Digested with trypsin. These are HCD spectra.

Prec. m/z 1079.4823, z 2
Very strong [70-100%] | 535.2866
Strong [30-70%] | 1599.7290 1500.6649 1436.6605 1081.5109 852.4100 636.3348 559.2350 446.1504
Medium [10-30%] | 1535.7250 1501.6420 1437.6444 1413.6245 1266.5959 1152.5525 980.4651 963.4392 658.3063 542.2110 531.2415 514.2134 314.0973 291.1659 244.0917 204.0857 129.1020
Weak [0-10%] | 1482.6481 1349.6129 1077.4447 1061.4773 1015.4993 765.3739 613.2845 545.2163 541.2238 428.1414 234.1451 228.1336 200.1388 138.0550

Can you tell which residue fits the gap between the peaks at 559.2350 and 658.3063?
It works out to 99.0713, which fits valine (V) (residue mass 99.0684).

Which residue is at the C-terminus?
Lysine (K)

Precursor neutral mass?
M = (m/z − 1.00728) × 2 = 2156.950 Da.

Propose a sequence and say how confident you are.
DSENIVSM[Oxidation]NATQSETPFGSK
Est. probability: 99%
Competing matches: none close

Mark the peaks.
234.1451 y2
291.1659 y3
535.2866 y5
636.3348 y6
765.3739 y7
852.4100 y8
980.4651 y9
1081.5109 y10
1152.5525 y11
1266.5959 y12
1413.6245 y13
1500.6649 y14
1599.7290 y15
446.1504 b4
559.2350 b5
658.3063 b6
1077.4447 b10
129.1020 y1-H2O
963.4392 y9-NH3
1436.6605 y14-CH4SO
1482.6481 y14-H2O
1535.7250 y15-CH4SO
314.0973 b3-H2O
428.1414 b4-H2O
541.2238 b5-H2O
542.2110 b5-NH3
531.2415 a5
200.1388 int NI-CO
228.1336 int NI
244.0917 int EN

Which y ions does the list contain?
y2, y3, y5, y6, y7, y8, y9, y10, y11, y12, y13, y14 and y15.

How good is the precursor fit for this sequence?
-1.5 ppm, based on a calculated m/z of 1079.4839.